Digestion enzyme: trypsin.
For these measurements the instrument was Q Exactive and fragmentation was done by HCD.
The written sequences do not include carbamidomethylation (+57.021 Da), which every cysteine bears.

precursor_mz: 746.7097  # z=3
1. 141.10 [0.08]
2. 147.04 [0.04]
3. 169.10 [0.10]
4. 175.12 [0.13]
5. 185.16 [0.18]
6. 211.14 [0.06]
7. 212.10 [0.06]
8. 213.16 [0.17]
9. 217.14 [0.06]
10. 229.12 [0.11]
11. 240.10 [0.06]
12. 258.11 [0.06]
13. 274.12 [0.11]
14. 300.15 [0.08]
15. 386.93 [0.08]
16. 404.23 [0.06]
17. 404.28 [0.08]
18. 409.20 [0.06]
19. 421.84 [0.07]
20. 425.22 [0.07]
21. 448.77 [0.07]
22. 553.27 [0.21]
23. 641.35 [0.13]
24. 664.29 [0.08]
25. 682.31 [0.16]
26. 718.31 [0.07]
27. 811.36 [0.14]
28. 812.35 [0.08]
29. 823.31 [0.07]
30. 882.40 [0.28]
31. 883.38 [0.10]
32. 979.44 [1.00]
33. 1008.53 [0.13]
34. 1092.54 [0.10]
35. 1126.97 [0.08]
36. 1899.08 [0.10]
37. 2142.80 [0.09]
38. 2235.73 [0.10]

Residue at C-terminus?
Arginine [R].

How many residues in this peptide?
The peptide is 19 residues long.

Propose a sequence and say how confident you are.
1) VLIEADLMFNLPAEEQYSR, probability 0.99

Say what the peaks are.
- 141.10: int(PA-CO)
- 169.10: int(PA)
- 175.12: y1
- 185.16: a2
- 211.14: int(LP)
- 213.16: b2
- 229.12: int(DL)
- 240.10: int(EQ-H2O)
- 258.11: int(EQ)
- 300.15: int(ADL)
- 425.22: y3
- 553.27: y4
- 641.35: b6
- 682.31: y5
- 718.31: int(PAEEQY)
- 811.36: y6
- 882.40: y7
- 979.44: y8
- 1092.54: y9

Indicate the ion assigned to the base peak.
For m/z 979.44, the assignment is y8: the last 8 residues (PAEEQYSR), charge 1+.

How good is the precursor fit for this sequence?
By calculation the m/z is 746.7085, which means an error of +1.5 ppm.

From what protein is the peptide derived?
Beta-lactamase-like protein (MMYC01_202075, A0A175WB88), residues 172 to 190.